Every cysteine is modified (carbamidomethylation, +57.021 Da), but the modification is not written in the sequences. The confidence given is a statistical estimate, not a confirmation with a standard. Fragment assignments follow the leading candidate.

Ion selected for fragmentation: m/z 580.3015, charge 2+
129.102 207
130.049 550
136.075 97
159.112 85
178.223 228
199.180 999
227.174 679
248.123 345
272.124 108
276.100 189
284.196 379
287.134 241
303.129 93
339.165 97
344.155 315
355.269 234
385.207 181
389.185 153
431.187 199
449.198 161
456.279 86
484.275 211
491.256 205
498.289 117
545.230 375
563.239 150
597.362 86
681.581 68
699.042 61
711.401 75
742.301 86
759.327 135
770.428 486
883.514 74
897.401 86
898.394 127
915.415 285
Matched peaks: 248.123: y2 +TQ | 449.198: y5 +SGG | 563.239: y6 +N | 227.174: b2 +IL | 284.196: b3 +G | 498.289: b5 +VD | 597.362: b6 +V | 711.401: b7 +N | 130.049: y1-NH3 | 287.134: y3-H2O | 344.155: y4-H2O | 431.187: y5-H2O | 545.230: y6-H2O | 759.327: y8-H2O | 915.415: y10-H2O | 199.180: a2 | 272.124: internal GVD | 303.129: internal SGGT | 385.207: internal LGVD
Rank 1: ILGVDVNSGGTQ
Match confidence: high, 99%
Calculated monoisotopic mass: 1158.5881 Da; Precursor mass error: +0.3 ppm; Matched intensity: 66%; Species: Mycolicibacterium smegmatis

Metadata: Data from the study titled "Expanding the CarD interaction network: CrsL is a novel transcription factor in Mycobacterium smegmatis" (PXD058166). Species sampled: Mycolicibacterium smegmatis. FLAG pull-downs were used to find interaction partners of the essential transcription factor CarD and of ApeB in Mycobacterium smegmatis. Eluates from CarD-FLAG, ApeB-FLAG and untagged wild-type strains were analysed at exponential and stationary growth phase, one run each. Experimental condition: material: cells; genotype: wild type (untagged); time: stationary phase (24 h); medium: Middlebrook 7H9 with 0.2% glycerol and 0.05% Tween 80; extract: anti-FLAG immunoprecipitation eluate. Proteins were proteolysed with trypsin. Data were collected with HCD fragmentation on Orbitrap Fusion Lumos.